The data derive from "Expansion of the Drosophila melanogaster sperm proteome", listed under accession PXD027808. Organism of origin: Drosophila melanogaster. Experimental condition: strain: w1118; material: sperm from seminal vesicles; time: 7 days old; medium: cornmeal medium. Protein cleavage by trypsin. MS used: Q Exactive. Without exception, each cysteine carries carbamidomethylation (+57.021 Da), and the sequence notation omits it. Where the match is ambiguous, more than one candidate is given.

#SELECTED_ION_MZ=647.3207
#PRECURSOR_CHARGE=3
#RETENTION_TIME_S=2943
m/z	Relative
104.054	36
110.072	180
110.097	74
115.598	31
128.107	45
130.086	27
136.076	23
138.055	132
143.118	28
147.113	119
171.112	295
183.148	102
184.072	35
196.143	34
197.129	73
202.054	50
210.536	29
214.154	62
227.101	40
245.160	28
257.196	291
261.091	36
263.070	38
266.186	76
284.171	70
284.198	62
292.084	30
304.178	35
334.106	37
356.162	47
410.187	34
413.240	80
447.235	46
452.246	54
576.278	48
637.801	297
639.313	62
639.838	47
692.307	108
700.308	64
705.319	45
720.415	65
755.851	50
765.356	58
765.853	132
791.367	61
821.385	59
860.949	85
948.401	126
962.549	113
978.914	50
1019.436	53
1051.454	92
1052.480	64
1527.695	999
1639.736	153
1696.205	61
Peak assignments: 147.113 [y(1) +K], 284.171 [y(2) +H], 447.235 [y(3) +Y], 576.278 [y(4) +E], 705.319 [y(5) +E], 410.187 [y(6)++ +N], 948.401 [y(7) +E], 1019.436 [y(8) +A], 1527.695 [y(13)], 284.198 [b(2) +[Acetyl]-LK], 413.240 [b(3) +E], 304.178 [b(5)++ +PP], 720.415 [b(6) +I], 130.086 [y(1)-NH3], 755.851 [y(13)-NH3++], 266.186 [b(2)-H2O], 452.246 [b(8)-H2O++], 1639.736 [b(14)-NH3], 128.107 [a(1)], 227.101 [internal-EP], 110.072 [immonium H], 136.076 [immonium Y]
Leading candidate: [Acetyl]-LKEPPINSAENEEYHK (high)
Molecular formula: C85H130N22O30
Matched intensity: 46%
Bond coverage: 12 of 15
Order not fixed by the main ion series: L1-K2, N7-S8